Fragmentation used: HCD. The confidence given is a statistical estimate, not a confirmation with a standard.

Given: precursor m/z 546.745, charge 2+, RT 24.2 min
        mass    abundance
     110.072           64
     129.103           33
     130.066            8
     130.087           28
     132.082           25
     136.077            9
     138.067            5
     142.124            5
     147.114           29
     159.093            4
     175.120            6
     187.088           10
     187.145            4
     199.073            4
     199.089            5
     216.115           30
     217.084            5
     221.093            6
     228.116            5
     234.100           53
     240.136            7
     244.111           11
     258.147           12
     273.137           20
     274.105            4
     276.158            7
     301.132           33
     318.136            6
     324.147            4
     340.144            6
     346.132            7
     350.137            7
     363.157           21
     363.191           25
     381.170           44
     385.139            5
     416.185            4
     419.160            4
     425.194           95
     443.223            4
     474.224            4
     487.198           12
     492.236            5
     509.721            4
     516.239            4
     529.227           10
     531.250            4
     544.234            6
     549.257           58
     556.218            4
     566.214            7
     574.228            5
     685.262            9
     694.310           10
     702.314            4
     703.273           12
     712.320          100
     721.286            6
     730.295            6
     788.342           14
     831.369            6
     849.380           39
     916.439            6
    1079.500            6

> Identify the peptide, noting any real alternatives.
1) GWHYGESEK | high

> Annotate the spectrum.
147.11: y1; 276.16: y2; 363.19: y3; 492.24: y4; 549.26: y5; 712.32: y6; 849.38: y7; 425.19: y7²⁺; 244.11: b2; 381.17: b3; 544.23: b4; 301.13: b5²⁺; 730.30: b6; 129.10: y1-H2O; 130.09: y1-NH3; 258.15: y2-H2O; 474.22: y4-H2O; 531.25: y5-H2O; 694.31: y6-H2O; 831.37: y7-H2O; 416.19: y7-H2O²⁺; 509.72: y8-NH3²⁺; 363.16: b3-H2O; 216.12: a2; 516.24: a4; 199.07: internal ES-H2O; 217.08: internal ES; 221.09: internal YG; 274.11: internal GES; 324.15: internal WH; 350.14: internal YGE; 487.20: internal HYGE; 110.07: Imm-H; 136.08: Imm-Y; 159.09: Imm-W

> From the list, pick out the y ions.
y1, y2, y3, y4, y5, y6 and y7.

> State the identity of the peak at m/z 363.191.
Assignment for m/z 363.191: y3, i.e. the last 3 residues (SEK), charge 1+.

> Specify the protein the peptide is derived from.
BAR/IMD domain-containing adapter protein 2 (BAIAP2, Q9UQB8), residues 412 to 420.

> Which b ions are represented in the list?
b2, b3, b4, b5 and b6.